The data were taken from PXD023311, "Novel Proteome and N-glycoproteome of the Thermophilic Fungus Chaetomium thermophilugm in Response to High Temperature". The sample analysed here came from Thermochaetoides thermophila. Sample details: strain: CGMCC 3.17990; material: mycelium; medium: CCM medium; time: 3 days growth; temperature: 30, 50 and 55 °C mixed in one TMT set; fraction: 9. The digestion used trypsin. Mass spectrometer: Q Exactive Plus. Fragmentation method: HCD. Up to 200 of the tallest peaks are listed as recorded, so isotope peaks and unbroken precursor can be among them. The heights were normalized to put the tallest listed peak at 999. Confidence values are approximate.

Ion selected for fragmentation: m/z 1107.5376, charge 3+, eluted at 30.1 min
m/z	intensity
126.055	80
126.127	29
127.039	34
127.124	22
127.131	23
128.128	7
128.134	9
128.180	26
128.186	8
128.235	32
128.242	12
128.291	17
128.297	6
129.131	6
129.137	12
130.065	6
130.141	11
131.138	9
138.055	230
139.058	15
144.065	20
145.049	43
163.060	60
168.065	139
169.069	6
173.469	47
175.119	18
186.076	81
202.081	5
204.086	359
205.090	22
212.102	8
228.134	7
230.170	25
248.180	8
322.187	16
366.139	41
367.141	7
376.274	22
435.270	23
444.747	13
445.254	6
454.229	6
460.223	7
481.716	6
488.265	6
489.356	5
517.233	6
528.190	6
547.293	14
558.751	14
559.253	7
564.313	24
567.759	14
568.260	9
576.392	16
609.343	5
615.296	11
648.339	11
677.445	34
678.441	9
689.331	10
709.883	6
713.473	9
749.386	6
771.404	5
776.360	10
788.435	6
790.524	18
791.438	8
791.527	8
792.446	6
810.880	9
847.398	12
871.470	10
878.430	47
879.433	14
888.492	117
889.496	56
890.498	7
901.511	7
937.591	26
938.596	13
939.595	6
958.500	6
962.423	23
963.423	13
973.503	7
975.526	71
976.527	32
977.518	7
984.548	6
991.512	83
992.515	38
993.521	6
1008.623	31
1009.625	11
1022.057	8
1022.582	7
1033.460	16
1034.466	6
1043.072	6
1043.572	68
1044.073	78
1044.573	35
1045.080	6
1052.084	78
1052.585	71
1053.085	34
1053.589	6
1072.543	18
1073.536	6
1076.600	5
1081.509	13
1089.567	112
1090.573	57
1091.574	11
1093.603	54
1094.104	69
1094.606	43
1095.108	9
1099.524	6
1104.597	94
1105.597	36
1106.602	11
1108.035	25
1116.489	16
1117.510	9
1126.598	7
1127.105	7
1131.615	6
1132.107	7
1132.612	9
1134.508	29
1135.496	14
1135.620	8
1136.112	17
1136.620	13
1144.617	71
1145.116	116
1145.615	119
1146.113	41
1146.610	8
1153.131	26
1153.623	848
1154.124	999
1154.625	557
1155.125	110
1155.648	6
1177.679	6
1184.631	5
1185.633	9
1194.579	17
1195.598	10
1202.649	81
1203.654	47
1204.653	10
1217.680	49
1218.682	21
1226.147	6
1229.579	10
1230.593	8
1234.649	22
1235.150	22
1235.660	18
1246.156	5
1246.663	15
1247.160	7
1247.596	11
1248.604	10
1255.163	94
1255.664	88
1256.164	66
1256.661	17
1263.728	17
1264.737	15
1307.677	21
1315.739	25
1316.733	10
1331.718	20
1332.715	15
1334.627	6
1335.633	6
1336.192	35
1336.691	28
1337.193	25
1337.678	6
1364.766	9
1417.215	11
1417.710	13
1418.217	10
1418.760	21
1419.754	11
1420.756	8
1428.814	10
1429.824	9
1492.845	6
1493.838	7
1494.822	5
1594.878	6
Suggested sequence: [TMT6plex]-N[Glycan:HexNAc2Hex5]TTELILNSPNIEIFR via the M+1 peak
Chance of being right: 90%
Next best: none found
Modifications: a TMT 6/10/11-plex tag on the N-terminus and an N-glycan of composition HexNAc2Hex5 on N1
Explained intensity: 66%
Species: Chaetomium thermophilum
Ions assigned:
126.127  reporter
127.124  reporter
127.131  reporter
128.128  reporter
128.134  reporter
129.131  reporter
129.137  reporter
130.141  reporter
131.138  reporter
138.055  oxonium HexNAc fragment
139.058  oxonium HexNAc fragment isotope
144.065  oxonium HexNAc fragment
168.065  oxonium HexNAc-2H2O
169.069  oxonium HexNAc-2H2O isotope
175.119  y1
186.076  oxonium HexNAc-H2O
202.081  int NS
204.086  oxonium HexNAc
205.090  oxonium HexNAc isotope
212.102  int PN
228.134  int LN
230.170  tag ion
322.187  y2
366.139  oxonium HexHexNAc
367.141  oxonium HexHexNAc isotope
435.270  y3
444.747  y7++
454.229  int PNIE
564.313  y4
871.470  y7-NH3
888.492  y7
889.496  y7 isotope
890.498  y7 2nd isotope
975.526  y8
976.527  y8 isotope
1052.084  Y0++
1052.585  Y0++ isotope
1053.085  Y0++ 2nd isotope
1053.589  Y0++ 3rd isotope
1072.543  y9-NH3
1089.567  y9
1090.573  y9 isotope
1091.574  y9 2nd isotope
1153.623  Y1++
1154.124  Y1++ isotope
1154.625  Y1++ 2nd isotope
1155.125  Y1++ 3rd isotope
1185.633  y10-NH3
1202.649  y10
1203.654  y10 isotope
1204.653  y10 2nd isotope
1255.163  Y2++
1255.664  Y2++ isotope
1256.164  Y2++ 2nd isotope
1256.661  Y2++ 3rd isotope
1315.739  y11
1316.733  y11 isotope
1336.192  Y3++
1336.691  Y3++ isotope
1337.193  Y3++ 2nd isotope
1417.215  Y4++
1417.710  Y4++ isotope
1418.217  Y4++ 2nd isotope
1428.814  y12
1429.824  y12 isotope